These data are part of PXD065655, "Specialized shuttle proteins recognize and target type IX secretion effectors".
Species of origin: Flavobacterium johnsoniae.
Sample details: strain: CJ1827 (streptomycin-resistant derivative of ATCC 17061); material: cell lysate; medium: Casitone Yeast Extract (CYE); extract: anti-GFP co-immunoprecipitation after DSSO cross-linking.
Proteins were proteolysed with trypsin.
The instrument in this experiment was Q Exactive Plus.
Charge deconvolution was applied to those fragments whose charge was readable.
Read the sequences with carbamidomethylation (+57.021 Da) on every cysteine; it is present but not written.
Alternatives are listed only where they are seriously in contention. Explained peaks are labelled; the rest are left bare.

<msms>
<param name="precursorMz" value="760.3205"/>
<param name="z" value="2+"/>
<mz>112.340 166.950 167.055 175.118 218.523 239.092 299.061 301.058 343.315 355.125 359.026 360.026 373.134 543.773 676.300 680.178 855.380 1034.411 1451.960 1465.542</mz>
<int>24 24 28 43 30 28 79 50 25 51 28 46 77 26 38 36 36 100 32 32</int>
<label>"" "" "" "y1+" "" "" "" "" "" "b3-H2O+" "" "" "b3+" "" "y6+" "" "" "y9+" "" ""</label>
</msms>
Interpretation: ENEIDENPAM[Oxidation]ADR
ID confidence: highly likely, 90%
Mods: oxidation on M10 | Theoretical neutral mass: 1518.6257 Da | Share of listed intensity explained: 37% | Bonds covered: 4 of 12 | Neutral mass: 1518.626 Da | Stretches of unproven order: E1-E3, D5-N7, P8-D12